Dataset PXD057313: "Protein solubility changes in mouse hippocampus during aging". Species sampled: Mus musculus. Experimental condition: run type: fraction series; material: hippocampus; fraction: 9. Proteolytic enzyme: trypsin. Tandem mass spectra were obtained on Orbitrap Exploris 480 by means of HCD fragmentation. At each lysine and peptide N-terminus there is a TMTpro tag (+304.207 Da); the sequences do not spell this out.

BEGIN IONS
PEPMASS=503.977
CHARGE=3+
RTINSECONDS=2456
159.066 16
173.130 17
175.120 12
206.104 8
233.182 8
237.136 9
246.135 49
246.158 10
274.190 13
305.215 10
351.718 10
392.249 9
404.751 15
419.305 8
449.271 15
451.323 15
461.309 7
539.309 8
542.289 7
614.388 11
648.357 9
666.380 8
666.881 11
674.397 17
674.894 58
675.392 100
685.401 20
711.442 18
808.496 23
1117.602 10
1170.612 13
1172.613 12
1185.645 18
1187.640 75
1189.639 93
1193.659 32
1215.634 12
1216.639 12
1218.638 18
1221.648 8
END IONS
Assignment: SGPRPPYK
Confidence in the match: almost certain, 99%
Molecular formula: C57[13C]14H114N14[15N]4O17
Theoretical neutral mass: 1508.8960 Da
Cleavages seen: 6 of 7
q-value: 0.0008
From protein: Brain-enriched guanylate kinase-associated protein (Begain, Q68EF6)
Marked peaks:
- tag ion, 305.215
- b(4)(2+), 351.718
- b(1), 392.249
- y(4)(2+), 404.751
- b(2), 449.271
- y(1), 451.323
- y(2), 614.388
- b(4)-NH3, 685.401
- y(3), 711.442
- y(4), 808.496